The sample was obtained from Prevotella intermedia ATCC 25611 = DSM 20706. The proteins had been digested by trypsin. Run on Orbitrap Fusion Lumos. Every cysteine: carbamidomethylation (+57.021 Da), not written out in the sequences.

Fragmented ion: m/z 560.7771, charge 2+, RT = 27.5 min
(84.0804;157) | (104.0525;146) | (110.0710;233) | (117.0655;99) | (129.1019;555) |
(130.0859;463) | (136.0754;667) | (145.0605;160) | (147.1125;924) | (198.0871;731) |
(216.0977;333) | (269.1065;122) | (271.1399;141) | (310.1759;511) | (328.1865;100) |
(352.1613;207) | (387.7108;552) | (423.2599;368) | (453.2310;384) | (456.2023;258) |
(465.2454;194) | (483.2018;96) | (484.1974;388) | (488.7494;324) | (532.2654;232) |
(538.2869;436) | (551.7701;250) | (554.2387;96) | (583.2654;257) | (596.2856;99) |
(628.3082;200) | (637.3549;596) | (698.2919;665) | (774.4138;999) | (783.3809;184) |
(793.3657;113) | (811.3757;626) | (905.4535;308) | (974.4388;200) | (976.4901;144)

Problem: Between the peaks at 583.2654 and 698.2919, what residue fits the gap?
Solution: Difference 115.0265, in line with aspartate (D) (residue mass 115.0269).

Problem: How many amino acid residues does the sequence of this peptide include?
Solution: The peptide is 10 residues long.

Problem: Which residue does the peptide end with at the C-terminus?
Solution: Lysine, K.

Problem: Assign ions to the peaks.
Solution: 84.0804 = Imm-K-NH3, 104.0525 = Imm-M, 110.0710 = Imm-H, 117.0655 = a2, 129.1019 = y1-H2O, 130.0859 = y1-NH3, 136.0754 = Imm-Y, 145.0605 = b2, 147.1125 = y1, 198.0871 = b3-H2O, 216.0977 = b3, 269.1065 = int MH, 310.1759 = y2, 328.1865 = int VDL, 352.1613 = int HVD, 387.7108 = y6++, 423.2599 = y3, 453.2310 = y7++, 456.2023 = a5, 465.2454 = int HVDL, 483.2018 = int MHVD, 484.1974 = b5, 488.7494 = y8++, 532.2654 = y9++, 538.2869 = y4, 551.7701 = parent-H2O++, 583.2654 = b6, 637.3549 = y5, 698.2919 = b7, 774.4138 = y6, 783.3809 = a8, 793.3657 = b8-H2O, 811.3757 = b8, 905.4535 = y7, 974.4388 = b9, 976.4901 = y8

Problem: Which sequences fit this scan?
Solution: GSAMHVDLYK
Certainty: 0.99

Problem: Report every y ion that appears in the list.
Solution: y1, y2, y3, y4, y5, y6, y7, y8 and y9.

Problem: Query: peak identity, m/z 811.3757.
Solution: m/z 811.3757 = b8; the first 8 residues (GSAMHVDL), charge 1+.